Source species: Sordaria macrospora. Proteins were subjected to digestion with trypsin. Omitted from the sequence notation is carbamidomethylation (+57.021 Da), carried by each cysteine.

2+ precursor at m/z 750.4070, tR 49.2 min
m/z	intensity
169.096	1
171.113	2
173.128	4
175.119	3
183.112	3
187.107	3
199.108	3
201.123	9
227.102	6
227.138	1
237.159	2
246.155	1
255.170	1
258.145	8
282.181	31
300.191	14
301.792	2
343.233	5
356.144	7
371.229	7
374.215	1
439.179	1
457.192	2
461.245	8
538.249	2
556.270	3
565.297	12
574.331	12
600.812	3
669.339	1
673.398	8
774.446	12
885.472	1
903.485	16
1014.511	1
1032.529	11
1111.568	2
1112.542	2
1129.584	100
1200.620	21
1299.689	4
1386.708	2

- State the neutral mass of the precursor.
  By the relation M = (m/z − 1.00728) × 2, M is 1498.799 Da.

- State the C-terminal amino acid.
  Arginine (R)

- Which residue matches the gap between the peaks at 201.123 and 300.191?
  For a gap of 99.068, the match is valine (V), with residue mass 99.068.

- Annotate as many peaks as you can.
  int. AP: 169.096
int. VA: 171.113
a2: 173.128
y1: 175.119
b2-H2O: 183.112
int. SV: 187.107
int. PE-CO: 199.108
b2: 201.123
int. PE: 227.102
y2: 246.155
int. SVA: 258.145
b3-H2O: 282.181
b3: 300.191
a4: 343.233
int. PEE: 356.144
b4: 371.229
y3: 374.215
int. PEET: 457.192
y4: 461.245
y10++: 565.297
y5: 574.331
y11++: 600.812
y6: 673.398
y7: 774.446
y8-H2O: 885.472
y8: 903.485
y9-H2O: 1014.511
y9: 1032.529
y10-H2O: 1111.568
y10: 1129.584
y11: 1200.620
y12: 1299.689
y13: 1386.708

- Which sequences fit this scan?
    ISVAPEETVLSQAR - high, 99%

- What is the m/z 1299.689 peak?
  m/z 1299.689 represents y12, namely the last 12 residues (VAPEETVLSQAR), charge 1+.

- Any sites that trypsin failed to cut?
  Count: 0.

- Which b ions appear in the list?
  b2, b3 and b4.